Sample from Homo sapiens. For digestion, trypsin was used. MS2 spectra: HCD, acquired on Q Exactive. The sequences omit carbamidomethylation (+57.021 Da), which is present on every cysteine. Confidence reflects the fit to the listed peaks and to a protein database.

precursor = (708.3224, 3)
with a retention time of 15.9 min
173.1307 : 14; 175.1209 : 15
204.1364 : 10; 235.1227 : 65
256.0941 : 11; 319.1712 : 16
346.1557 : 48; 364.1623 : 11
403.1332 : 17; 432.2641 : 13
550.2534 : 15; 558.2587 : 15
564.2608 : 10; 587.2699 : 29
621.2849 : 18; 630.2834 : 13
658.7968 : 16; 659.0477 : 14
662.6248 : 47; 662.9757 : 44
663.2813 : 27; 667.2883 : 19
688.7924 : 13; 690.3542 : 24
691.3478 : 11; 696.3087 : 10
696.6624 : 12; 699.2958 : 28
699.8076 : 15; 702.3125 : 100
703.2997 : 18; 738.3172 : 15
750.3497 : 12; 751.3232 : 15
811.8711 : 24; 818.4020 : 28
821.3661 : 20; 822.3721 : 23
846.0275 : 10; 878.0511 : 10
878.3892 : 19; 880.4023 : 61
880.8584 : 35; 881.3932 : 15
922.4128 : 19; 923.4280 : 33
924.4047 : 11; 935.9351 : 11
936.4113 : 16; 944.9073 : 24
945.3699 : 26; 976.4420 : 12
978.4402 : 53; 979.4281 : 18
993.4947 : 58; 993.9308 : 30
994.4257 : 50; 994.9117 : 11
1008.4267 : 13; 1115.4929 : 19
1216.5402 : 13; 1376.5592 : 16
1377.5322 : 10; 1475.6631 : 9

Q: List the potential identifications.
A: HPEHFVCTHCQEEIGSR
Assignment confidence: 0.99

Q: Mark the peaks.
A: 175.1209 [y1 +R], 319.1712 [y3 +GS], 432.2641 [y4 +I], 690.3542 [y6 +EE], 818.4020 [y7 +Q], 978.4402 [y8 +C], 1115.4929 [y9 +H], 558.2587 [y9^2+], 1216.5402 [y10 +T], 1376.5592 [y11 +C], 688.7924 [y11^2+], 1475.6631 [y12 +V], 738.3172 [y12^2+], 811.8711 [y13^2+ +F], 880.4023 [y14^2+ +H], 944.9073 [y15^2+ +E], 662.6248 [y16^3+ +P], 235.1227 [b2 +HP], 364.1623 [b3 +E], 1008.4267 [b8], 936.4113 [y15-17^2+], 346.1557 [b3-18], 630.2834 [b5-18], 702.3125 [parent-18^3+]